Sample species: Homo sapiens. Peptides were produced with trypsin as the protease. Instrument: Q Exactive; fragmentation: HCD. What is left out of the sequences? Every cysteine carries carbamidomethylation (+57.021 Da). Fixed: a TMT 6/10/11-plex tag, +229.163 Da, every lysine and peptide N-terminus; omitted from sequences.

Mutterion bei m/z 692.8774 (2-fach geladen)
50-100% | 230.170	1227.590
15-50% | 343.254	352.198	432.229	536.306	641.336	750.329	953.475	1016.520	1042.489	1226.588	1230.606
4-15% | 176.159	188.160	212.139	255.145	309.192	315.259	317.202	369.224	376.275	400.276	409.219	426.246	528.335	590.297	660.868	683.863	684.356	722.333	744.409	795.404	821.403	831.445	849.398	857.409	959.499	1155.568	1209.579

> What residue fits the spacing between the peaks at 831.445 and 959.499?
The two peaks differ by 128.054; this matches glutamine (Q), residue mass 128.059.

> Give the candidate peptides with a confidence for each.
LGQSESQGPPR
Match probability: 90%

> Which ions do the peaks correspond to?
369.22 y3, 426.25 y4, 641.34 y6, 857.41 y8, 1042.49 y10, 343.25 b1, 400.28 b2, 528.34 b3, 744.41 b5, 831.45 b6, 959.50 b7, 1016.52 b8, 255.15 y2-NH3, 352.20 y3-NH3, 409.22 y4-NH3, 315.26 a1, 683.86 p-H2O++, 684.36 p-NH3++, 230.17 cleaved tag

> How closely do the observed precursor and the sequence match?
With a calculated m/z of 692.8727, the error comes to +6.7 ppm.